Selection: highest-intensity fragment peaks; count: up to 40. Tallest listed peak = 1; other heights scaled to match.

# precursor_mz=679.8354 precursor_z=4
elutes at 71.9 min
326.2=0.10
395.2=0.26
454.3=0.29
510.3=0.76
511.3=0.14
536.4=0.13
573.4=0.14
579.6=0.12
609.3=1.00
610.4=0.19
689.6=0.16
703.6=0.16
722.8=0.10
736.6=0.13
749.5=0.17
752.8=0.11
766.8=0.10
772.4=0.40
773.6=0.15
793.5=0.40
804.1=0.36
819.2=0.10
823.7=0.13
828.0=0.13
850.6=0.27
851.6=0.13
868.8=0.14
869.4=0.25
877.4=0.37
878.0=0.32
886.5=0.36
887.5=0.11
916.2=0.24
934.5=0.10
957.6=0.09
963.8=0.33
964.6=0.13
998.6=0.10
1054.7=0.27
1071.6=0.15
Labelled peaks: 326.2 b3+, 395.2 y3+, 454.3 b4+, 510.3 y4+, 511.3 y4+ iso1, 536.4 y9++, 609.3 y5+, 610.4 y5+ iso1, 772.4 y6+, 773.6 y6+ iso1, 793.5 b7+, 804.1 y14++, 823.7 b15++, 850.6 b8+, 851.6 b8+ iso1, 869.4 y7-NH3+, 877.4 y15++, 886.5 y7+, 887.5 y7+ iso1, 916.2 b17++, 957.6 y8+, 963.8 b9+, 964.6 b9+ iso1, 1054.7 b19++, 1071.6 y9+
Assignment: VILQPLEGIM(+15.99)GSDYINANYVDGYR [near certain]
PTMs: oxidation on M10 | Monoisotopic mass: 2715.3214 Da | Precursor mass error: -3.3 ppm | Neutral mass: 2715.312 Da | Residues whose order the peaks leave open: V1-L3, P5-E7, G11-I15, G22-R24

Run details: Species in the dataset: Mus musculus and Rattus norvegicus. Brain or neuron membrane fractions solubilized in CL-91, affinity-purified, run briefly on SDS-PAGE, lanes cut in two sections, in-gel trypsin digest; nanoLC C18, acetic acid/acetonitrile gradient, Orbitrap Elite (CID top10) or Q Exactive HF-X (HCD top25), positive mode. Sample details: material: brain membrane fraction; treatment: affinity purification with anti-PTPRS; method: Orbitrap Elite, CID top10. Enzyme used for proteolysis: trypsin. Dissociation method: CID. MS2 resolution: low (0.5 m/z tolerance).